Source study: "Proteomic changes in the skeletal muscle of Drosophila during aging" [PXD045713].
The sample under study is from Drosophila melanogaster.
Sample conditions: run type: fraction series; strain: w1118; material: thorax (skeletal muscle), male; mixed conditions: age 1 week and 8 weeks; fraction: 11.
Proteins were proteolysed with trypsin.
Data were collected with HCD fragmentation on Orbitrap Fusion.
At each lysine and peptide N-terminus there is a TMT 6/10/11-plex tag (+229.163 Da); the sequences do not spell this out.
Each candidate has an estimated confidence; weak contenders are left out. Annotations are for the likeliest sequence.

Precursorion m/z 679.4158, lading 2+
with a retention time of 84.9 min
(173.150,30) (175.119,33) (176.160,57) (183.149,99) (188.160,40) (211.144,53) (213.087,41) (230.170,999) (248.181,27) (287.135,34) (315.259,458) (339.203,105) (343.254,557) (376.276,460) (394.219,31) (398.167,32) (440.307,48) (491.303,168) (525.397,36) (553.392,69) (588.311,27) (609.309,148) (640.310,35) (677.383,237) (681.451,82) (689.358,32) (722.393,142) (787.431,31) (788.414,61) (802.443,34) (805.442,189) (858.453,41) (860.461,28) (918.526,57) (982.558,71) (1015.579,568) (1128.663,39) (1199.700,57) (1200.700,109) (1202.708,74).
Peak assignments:
376.276	y1 +K
491.303	y2 +D
677.383	y3 +W
805.442	y4 +Q
918.526	y5 +I
1015.579	y6 +P
343.254	b1 +L
440.307	b2 +P
553.392	b3 +I
681.451	b4 +Q
982.558	b6 +WD
787.431	y4-H2O
788.414	y4-NH3
394.219	y4-H2O(2+)
315.259	a1
525.397	a3
183.149	PI-CO internal
211.144	PI internal
339.203	PIQ internal
640.310	PIQWD internal
230.170	cleaved tag
Match: LPIQWDK (prob. 99%)
Mods: only the fixed ones; Monoisotopic mass: 1356.8171 Da; Precursor mass error: -0.1 ppm; Share of listed intensity explained: 81%; Cleavages seen: 6 of 6; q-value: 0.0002; Measured neutral mass: 1356.817 Da; Stretches of unproven order: none